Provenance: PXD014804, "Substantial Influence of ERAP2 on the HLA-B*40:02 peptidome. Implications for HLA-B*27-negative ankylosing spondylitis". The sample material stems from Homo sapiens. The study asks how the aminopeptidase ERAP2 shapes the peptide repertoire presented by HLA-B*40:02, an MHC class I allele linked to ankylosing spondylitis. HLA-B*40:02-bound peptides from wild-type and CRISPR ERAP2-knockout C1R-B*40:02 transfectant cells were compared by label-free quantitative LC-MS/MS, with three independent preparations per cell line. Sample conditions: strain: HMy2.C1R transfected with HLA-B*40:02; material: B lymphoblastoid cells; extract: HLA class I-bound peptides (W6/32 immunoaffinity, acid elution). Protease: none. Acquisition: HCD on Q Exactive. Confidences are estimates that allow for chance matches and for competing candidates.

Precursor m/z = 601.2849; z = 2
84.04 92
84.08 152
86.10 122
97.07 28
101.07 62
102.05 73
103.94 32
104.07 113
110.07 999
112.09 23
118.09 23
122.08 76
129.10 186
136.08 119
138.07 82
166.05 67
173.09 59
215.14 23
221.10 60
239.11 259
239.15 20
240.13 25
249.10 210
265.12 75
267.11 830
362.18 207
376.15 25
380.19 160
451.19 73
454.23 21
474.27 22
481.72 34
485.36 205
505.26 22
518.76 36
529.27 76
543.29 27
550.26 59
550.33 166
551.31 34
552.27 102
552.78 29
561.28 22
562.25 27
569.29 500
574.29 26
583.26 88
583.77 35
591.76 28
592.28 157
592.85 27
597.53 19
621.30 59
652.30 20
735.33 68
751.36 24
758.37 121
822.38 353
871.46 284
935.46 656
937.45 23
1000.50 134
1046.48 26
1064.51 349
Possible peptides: {"HEISNAVREM[Oxidation]": "confident, 99%"}
Elemental formula: C48H80N16O18S
Intensity explained: 67%
Backbone bonds with an ion: 9 of 9
Organism: Homo sapiens
Observed mass: 1200.555 Da
Order not shown by the fragments: none
Assignments:
84.04 92 E-H2O immonium
84.08 152 ?
86.10 122 L/I immonium
97.07 28 ?
101.07 62 ?
102.05 73 E immonium
103.94 32 ?
104.07 113 ?
110.07 999 H immonium
112.09 23 R-NH3 immonium
118.09 23 ?
122.08 76 ?
129.10 186 ?
136.08 119 ?
138.07 82 ?
166.05 67 y1
173.09 59 ?
215.14 23 ?
221.10 60 ?
239.11 259 a2
239.15 20 ?
240.13 25 ?
249.10 210 b2-H2O
265.12 75 ?
267.11 830 b2
362.18 207 b3-H2O
376.15 25 ?
380.19 160 b3
451.19 73 y3
454.23 21 b8++
474.27 22 ?
481.72 34 ?
485.36 205 ?
505.26 22 ?
518.76 36 b9++
529.27 76 ?
543.29 27 ?
550.26 59 y4
550.33 166 ?
551.31 34 ?
552.27 102 ?
552.78 29 ?
561.28 22 ?
562.25 27 ?
569.29 500 ?
574.29 26 ?
583.26 88 ?
583.77 35 ?
591.76 28 ?
592.28 157 precursor-H2O++
592.85 27 ?
597.53 19 ?
621.30 59 y5
652.30 20 b6
735.33 68 y6
751.36 24 b7
758.37 121 y7-CH4SO
822.38 353 y7
871.46 284 y8-CH4SO
935.46 656 y8
937.45 23 ?
1000.50 134 y9-CH4SO
1046.48 26 y9-H2O
1064.51 349 y9